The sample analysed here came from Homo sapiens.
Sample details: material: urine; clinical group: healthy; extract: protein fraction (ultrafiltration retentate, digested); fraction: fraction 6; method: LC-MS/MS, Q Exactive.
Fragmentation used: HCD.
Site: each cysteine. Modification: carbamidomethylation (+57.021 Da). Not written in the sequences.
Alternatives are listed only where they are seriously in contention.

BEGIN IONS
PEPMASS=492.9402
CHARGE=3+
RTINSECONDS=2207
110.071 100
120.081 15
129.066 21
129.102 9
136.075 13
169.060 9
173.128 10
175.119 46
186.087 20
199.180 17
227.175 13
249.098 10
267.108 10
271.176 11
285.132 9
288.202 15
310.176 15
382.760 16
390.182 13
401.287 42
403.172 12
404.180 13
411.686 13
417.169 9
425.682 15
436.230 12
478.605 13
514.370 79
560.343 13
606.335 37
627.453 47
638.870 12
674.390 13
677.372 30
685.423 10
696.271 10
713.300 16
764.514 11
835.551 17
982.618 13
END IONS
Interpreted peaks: 110.071 imm H, 120.081 imm F, 175.119 y1, 199.180 LL-CO internal, 227.175 LL internal, 249.098 EH-H2O internal, 267.108 EH internal, 271.176 y2-NH3, 285.132 HF internal, 288.202 y2, 382.760 y6++, 401.287 y3, 417.169 b7-NH3++, 425.682 b7++, 514.370 y4, 560.343 y9++, 627.453 y5, 696.271 b6-NH3, 713.300 b6, 764.514 y6, 835.551 y7, 982.618 y8
Best hit: [Carbamyl]-GQEHFAHLLILR
How sure: 0.99
Molecular formula: C67H105N21O17
Mass error: -0.6 ppm
Matched intensity: 66%
Cleavages seen: 9 of 11
From protein: Alpha-1-acid glycoprotein 1 (ORM1, P02763)
Organism: Homo sapiens
Observed mass: 1475.799 Da